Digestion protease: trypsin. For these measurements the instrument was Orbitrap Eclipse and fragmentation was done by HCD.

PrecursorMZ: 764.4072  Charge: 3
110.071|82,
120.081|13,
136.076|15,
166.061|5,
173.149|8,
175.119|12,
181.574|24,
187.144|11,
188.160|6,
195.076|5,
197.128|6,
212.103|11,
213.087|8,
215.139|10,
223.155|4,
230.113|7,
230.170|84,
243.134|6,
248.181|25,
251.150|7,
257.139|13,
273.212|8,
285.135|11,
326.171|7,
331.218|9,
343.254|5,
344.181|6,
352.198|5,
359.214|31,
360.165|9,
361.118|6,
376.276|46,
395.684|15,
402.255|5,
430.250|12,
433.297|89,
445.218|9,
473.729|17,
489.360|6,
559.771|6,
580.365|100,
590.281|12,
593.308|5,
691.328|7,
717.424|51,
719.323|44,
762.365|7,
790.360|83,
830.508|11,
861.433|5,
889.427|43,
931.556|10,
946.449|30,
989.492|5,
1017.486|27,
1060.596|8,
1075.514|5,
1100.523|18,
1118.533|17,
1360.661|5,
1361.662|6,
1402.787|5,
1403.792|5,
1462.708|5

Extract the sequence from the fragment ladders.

Precursor m/z 764.4072, charge 3+, neutral mass 2290.200 Da.

y series, C-terminal end first, starting from the mass of water plus a proton (19.018):
y1 376.276: +357.258 = K(+229.16)
y2 433.297: +57.021 = G
y3 580.365: +147.068 = F
y4 717.424: +137.059 = H
y5 830.508: +113.084 = L/I
y6 931.556: +101.048 = T
y7 1060.596: +129.040 = E
y(n) 1402.787: +342.191 = a gap, perhaps R + W
Remaining mass between the last y ion and MH+: 888.42 = a gap (residues unknown)

b ladder as read from the N-terminus, with a proton (1.007) as the base:
b1 359.214: +358.207 = E with the terminal +229.16
b2 430.250: +71.036 = A
b3 590.281: +160.031 = C(+57.02)
b4 719.323: +129.042 = E
b5 790.360: +71.037 = A
b6 889.427: +99.067 = V
b7 946.449: +57.022 = G
b8 1017.486: +71.037 = A
b9 1118.533: +101.047 = T
b11 1360.661: +242.128 = a gap, perhaps E + L/I

The complement of y 1060.596 lies 113.09 from b 1118.533: L/I

This spectrum was matched to [TMT6plex]-EAC[Carbamidomethyl]EAVGATLETLHFGK[TMT6plex], which has a computed mass of 2290.203 Da. Note that the steps do not separate L from I.

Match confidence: high, 99%
Assignments:
imm. H 110.071
imm. F 120.081
TL-CO internal 187.144
TL-H2O internal 197.128
GAT-H2O internal 212.103
TL internal 215.139
LH-CO internal 223.155
GAT internal 230.113
whole tag 230.170
LE internal 243.134
LH internal 251.150
HF-CO internal 257.139
HF internal 285.135
TLE-H2O internal 326.171
a1 331.218
TLE internal 344.181
TLH internal 352.198
b1 359.214
AC[Carbamidomethyl]E internal 361.118
y1 376.276
a2 402.255
b2 430.250
y2 433.297
y3 580.365
b3 590.281
a4 691.328
y4 717.424
b4 719.323
a5 762.365
b5 790.360
y5 830.508
a6 861.433
b6 889.427
y6 931.556
b7 946.449
a8 989.492
b8 1017.486
y7 1060.596
b9-H2O 1100.523
b9 1118.533
b11 1360.661
b11 isotope 1361.662
y11 1402.787
y11 isotope 1403.792